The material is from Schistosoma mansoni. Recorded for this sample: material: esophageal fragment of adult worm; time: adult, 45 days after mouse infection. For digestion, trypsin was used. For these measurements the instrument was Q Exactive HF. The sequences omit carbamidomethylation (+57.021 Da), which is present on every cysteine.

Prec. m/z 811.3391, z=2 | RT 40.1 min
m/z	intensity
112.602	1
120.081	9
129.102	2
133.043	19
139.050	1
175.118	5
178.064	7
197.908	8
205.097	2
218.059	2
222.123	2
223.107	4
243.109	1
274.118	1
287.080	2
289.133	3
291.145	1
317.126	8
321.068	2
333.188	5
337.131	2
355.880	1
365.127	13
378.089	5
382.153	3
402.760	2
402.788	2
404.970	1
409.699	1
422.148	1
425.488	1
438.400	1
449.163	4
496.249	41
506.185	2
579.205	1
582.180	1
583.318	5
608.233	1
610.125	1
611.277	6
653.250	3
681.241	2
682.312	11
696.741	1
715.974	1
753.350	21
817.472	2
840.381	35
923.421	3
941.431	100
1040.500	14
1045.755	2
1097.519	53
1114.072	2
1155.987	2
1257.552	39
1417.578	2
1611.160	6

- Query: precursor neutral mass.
  1620.664 Da, from (m/z − 1.00728) × 2.

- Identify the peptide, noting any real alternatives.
  FGCCGVTSAADYGTR
Chance of being right: 99%

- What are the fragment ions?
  {"immonium F": 120.08, "immonium C(cam)": 133.04, "y1": 175.12, "b2": 205.10, "internal-GC": 218.06, "internal-CGV": 317.13, "internal-CC": 321.07, "y3": 333.19, "a3": 337.13, "b3": 365.13, "internal-GCC": 378.09, "y4": 496.25, "b5": 582.18, "y5": 611.28, "a6": 653.25, "b6": 681.24, "y6": 682.31, "y7": 753.35, "y8": 840.38, "y9-18": 923.42, "y9": 941.43, "y10": 1040.50, "y11": 1097.52, "y12": 1257.55, "y13": 1417.58}

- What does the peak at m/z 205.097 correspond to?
  The ion observed at m/z 205.097 is b2. It represents the first 2 residues (FG), charge 1+.

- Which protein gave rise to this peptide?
  Tetraspanin (A0A3Q0KDF8), residues 150 to 164.